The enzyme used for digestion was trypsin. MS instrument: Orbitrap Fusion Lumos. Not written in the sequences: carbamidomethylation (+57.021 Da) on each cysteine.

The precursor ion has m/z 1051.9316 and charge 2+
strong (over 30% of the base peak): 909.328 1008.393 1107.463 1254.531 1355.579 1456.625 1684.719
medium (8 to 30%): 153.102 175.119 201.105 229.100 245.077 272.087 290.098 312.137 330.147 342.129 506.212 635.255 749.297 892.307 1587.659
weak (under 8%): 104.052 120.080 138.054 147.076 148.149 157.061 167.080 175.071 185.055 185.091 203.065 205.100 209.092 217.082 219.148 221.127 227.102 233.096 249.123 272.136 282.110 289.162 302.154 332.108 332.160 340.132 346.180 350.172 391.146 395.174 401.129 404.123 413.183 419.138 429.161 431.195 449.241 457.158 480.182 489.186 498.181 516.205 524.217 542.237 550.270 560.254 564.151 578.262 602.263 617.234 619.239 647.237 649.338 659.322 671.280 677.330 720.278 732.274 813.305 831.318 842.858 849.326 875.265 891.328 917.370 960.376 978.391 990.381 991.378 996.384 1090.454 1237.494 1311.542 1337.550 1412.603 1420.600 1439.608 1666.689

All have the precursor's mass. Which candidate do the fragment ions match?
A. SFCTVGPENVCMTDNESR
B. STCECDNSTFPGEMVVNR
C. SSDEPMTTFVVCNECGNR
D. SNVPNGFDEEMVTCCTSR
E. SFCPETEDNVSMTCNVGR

Selected: C, SSDEPMTTFVVCNECGNR.

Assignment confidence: 99%
Peak labels:
ion	m/z
Imm-M	104.052
Imm-F	120.080
a2	147.076
b2-H2O	157.061
b2	175.071
y1	175.119
SD-H2O internal	185.055
PM-CO internal	201.105
SD internal	203.065
MT-CO internal	205.100
EP-H2O internal	209.092
DE-CO internal	217.082
TF-CO internal	221.127
EP internal	227.102
PM internal	229.100
MT internal	233.096
DE internal	245.077
TF internal	249.123
b3-H2O	272.087
y2-NH3	272.136
y2	289.162
b3	290.098
PMT-H2O internal	312.137
PMT internal	330.147
SDE internal	332.108
TTF-H2O internal	332.160
DEP internal	342.129
y3	346.180
TTF internal	350.172
a4	391.146
b4-H2O	401.129
CNE internal	404.123
b4	419.138
SDEP internal	429.161
PMTT internal	431.195
TTFV internal	449.241
y4-NH3	489.186
b5-H2O	498.181
y4	506.212
CNEC internal	564.151
PMTTF internal	578.262
a6	619.239
y5	635.255
b6	647.237
PMTTFV internal	677.330
y6-NH3	732.274
y6	749.297
b8-H2O	831.318
y14++	842.858
b8	849.326
y7-NH3	892.307
y7	909.328
b9-H2O	978.391
y8-H2O	990.381
y8	1008.393
y9	1107.463
y10-NH3	1237.494
y10	1254.531
y11	1355.579
y12-NH3	1439.608
y12	1456.625
y13	1587.659
y14	1684.719